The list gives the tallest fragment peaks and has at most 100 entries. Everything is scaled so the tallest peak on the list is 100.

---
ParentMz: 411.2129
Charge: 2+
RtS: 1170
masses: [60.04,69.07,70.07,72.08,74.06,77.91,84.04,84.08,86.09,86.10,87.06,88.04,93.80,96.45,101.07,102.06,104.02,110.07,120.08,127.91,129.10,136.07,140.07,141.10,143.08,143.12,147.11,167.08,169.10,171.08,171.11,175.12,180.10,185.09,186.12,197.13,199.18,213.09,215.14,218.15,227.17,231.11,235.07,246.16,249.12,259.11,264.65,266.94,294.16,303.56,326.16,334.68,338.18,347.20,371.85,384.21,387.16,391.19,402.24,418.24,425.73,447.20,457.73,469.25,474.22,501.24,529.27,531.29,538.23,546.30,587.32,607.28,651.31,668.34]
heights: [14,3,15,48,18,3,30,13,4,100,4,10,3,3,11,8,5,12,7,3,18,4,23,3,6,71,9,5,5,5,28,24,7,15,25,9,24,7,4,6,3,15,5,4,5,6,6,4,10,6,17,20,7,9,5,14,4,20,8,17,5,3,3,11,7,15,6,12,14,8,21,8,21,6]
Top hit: AVLM[Oxidation]SER
Confidence: strong
Other possibilities: none
Mods: oxidation on M4
Theoretical neutral mass: 820.4113 Da
Precursor error: -0.1 ppm
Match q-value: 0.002
Measured neutral mass: 820.411 Da
Stretches of unproven order: A1-V2, S5-E6
Annotated peaks:
- 60.04: Imm-S
- 72.08: Imm-V
- 84.04: Imm-E-H2O
- 86.10: Imm-L/I
- 102.06: Imm-E
- 143.12: a2
- 171.11: b2
- 175.12: y1
- 294.16: y5-CH4SO^2
- 326.16: y5^2
- 391.19: y3
- 538.23: y4
- 587.32: y5-CH4SO
- 651.31: y5

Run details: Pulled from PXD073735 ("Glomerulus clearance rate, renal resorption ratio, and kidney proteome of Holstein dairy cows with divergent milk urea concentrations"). Species: Bos taurus. Sample conditions: strain: German Holstein; material: kidney cortex and medulla; medium: total mixed ration, 15% crude protein. Digestion protease: trypsin. Mass spectrometer: Q Exactive HF.